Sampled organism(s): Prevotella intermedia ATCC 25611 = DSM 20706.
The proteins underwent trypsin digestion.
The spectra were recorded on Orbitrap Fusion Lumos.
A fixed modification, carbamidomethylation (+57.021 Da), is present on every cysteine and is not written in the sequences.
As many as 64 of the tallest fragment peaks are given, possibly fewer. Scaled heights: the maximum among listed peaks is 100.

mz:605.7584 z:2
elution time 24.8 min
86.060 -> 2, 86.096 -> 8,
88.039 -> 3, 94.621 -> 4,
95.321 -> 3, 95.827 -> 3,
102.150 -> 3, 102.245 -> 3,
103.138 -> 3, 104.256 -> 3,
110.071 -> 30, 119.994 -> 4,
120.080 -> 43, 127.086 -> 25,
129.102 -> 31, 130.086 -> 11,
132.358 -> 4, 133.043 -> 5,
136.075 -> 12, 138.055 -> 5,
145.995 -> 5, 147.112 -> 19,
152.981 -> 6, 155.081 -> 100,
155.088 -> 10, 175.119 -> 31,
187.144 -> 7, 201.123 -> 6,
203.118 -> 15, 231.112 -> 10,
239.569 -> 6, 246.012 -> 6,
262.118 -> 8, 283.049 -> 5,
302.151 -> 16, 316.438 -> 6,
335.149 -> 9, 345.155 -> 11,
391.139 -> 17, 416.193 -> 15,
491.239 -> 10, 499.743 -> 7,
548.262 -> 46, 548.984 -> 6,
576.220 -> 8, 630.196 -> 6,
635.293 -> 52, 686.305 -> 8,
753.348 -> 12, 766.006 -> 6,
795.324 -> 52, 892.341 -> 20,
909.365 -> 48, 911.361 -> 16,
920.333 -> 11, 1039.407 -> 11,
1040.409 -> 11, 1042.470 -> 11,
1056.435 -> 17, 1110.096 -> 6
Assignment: [Delta:H(2)C(2)]-AGFNCSGGVCR
P(correct): 0.90
Theoretical neutral mass: 1209.5019 Da
Error: +0.3 ppm
Bond coverage: 8 of 10
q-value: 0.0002
Observed mass: 1209.502 Da
Peak identities: y1 (175.119), y2 (335.149), y4 (491.239), y5 (548.262), y6 (635.293), y7 (795.324), y8 (909.365), y9 (1056.435), b2 (155.081), b3 (302.151), b4 (416.193), b5 (576.220), y8-NH3 (892.341), y9-NH3 (1039.407), a2 (127.086), int. FN (262.118), imm F (120.080), imm C(cam) (133.043), y9-NH3 M+1 (1040.409)